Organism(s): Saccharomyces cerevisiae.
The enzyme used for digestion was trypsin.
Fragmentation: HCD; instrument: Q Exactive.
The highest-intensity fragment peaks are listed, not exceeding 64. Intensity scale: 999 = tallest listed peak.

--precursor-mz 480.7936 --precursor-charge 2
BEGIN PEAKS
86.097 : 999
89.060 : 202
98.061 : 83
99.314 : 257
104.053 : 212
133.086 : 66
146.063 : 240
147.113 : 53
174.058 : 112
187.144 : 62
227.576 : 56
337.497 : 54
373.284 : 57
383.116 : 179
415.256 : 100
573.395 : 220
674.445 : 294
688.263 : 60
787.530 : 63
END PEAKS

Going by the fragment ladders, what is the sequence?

The precursor m/z of 480.7936 at charge 2+ translates to a neutral mass of 959.573 Da.

y series read C-terminus first; origin at water plus a proton (19.018):
y1 147.113: +128.095 = K
y3 373.284: +226.171 = maybe L/I + L/I
y5 573.395: +200.111 = perhaps L/I + S, or T + V (order unknown)
y6 674.445: +101.050 = T
y7 787.530: +113.085 = L/I
The last y ion falls 173.05 short of MH+, which corresponds to M with the terminal +42.01

So far the sequence reads [Acetyl]-MLT[200.111 Da][226.171 Da]K, with masses in place of the unread parts. Read L as L or I.

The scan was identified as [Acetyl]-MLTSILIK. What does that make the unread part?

SI weighs 200.116, for the gap of 200.111.
LI weighs 226.168, for the gap of 226.171.
The whole peptide comes to 959.573 Da, against 959.573 measured.

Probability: 0.99
Assignments:
86.097	imm. L/I
104.053	imm. M
146.063	a1
147.113	y1
174.058	b1
373.284	y3
415.256	int(LTSI)
573.395	y5
674.445	y6
787.530	y7